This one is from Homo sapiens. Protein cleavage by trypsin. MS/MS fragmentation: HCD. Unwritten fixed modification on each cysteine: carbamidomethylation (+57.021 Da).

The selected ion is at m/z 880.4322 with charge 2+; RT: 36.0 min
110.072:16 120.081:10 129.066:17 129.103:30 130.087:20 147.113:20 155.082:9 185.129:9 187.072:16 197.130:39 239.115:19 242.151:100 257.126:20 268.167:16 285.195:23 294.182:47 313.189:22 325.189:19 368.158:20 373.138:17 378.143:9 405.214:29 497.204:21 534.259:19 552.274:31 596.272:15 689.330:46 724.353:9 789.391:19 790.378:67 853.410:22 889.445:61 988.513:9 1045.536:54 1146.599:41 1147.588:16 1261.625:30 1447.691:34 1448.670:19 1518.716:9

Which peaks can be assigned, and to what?
y1	147.113
y2	294.182
y4	552.274
y5	689.330
y6	790.378
y7	889.445
y8	988.513
y9	1045.536
y11	1261.625
y13	1447.691
y14	1518.716
b2	129.066
b3	242.151
b4	313.189
y1-18	129.103
y1-17	130.087
y3-18	405.214
y4-18	534.259
b7-18	596.272
b10-18	853.410
b15-18	1448.670
a4	285.195
internal AL	185.129
internal GE	187.072
internal TH	239.115
internal THE	368.158
internal AGED	373.138
internal THEQ(deam)	497.204
immonium H	110.072
immonium F	120.081

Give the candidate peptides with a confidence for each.
GALAGEDTGVVTHEQ(deam)FK - 0.99

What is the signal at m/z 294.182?
m/z 294.182 is assigned as y2, that is, the last 2 residues (FK), charge 1+.